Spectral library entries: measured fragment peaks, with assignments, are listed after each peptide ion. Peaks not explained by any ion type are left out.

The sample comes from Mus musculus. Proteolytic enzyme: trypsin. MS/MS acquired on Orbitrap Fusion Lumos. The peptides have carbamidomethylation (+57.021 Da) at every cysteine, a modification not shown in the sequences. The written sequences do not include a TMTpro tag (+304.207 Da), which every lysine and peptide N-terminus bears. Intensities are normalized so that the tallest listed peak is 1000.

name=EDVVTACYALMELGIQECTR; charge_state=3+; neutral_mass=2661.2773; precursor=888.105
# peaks
(101.072 188) <Q immonium>
(136.076 1000) <Y immonium>
(434.259 165) <b1>
(549.291 354) <b2>
(648.352 531) <b3>
(693.302 188) <y5>
(747.424 723) <b4>
(830.466 176) <b5-18>
(848.474 258) <b5>
(863.403 505) <y7>
(919.507 302) <b6>
(976.498 170) <y8>
(977.493 170) <y8 iso1>
(1079.537 174) <b7>
(1105.543 197) <y9>
Assignment confidence: very high, 99%

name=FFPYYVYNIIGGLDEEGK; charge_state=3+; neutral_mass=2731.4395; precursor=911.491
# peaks
(136.076 1000) <Y immonium>
(200.140 54) <internal NI-28>
(228.135 66) <internal NI>
(235.145 71) <internal YV-28>
(261.125 26) <internal PY>
(263.140 54) <internal YV>
(278.115 137) <internal YN>
(305.216 51) <whole tag>
(377.183 38) <internal VYN>
(424.188 32) <internal PYY>
(424.290 31) <a1>
(451.324 84) <y1>
(452.284 176) <b1>
(508.344 280) <y2>
(571.358 44) <a2>
(599.354 497) <b2>
(619.378 28) <y3-18>
(637.387 144) <y3>
(748.418 42) <y4-18>
(766.430 121) <y4>
(831.476 84) <a4>
(859.471 816) <b4>
(881.456 154) <y5>
(994.540 141) <y6>
(1022.535 533) <b5>
(1051.563 66) <y7>
(1108.586 156) <y8>
(1121.604 270) <b6>
(1221.670 65) <y9>
(1398.714 36) <b8>
Assignment confidence: very high, 99%